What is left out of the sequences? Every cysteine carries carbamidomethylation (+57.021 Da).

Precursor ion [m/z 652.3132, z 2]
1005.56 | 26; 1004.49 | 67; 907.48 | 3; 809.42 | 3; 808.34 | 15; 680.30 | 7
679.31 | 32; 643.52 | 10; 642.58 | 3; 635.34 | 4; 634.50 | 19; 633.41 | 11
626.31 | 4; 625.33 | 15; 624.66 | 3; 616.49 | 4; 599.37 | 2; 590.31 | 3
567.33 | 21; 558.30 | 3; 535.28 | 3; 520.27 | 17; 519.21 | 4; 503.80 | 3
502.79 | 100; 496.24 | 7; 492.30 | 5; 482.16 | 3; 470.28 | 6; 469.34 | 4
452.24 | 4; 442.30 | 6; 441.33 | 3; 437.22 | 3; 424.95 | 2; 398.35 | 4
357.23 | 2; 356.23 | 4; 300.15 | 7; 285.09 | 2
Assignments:
mz,ion
679.31,y5
808.34,y6
907.48,y7
1004.49,y8
502.79,y8²⁺
567.33,y9²⁺
300.15,b3
496.24,b5
625.33,b6
643.52,precursor-H2O²⁺
626.31,b6 13C
680.30,y5 13C
809.42,y6 13C
1005.56,y8 13C
Interpretation: GLEPVEPREDY (99%)
Modified residues: none
Elemental formula: C57H86N14O21
Calculated mass: 1302.6092 Da
Precursor mass error: +2.0 ppm
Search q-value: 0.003
Organism: Bacillus subtilis
Order taken from the database: G1-L2, P7-Y11

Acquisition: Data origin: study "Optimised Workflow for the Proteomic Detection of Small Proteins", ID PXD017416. The sample comes from Bacillus subtilis subsp. subtilis str. 168. Recorded for this sample: strain: 168 trp+; material: cells (intracellular proteins); extract: Lys-C digest; method: LTQ Orbitrap Elite, CID. Precursor fragmentation: CID. Fragments were measured at unit resolution, so match them within 0.5 m/z.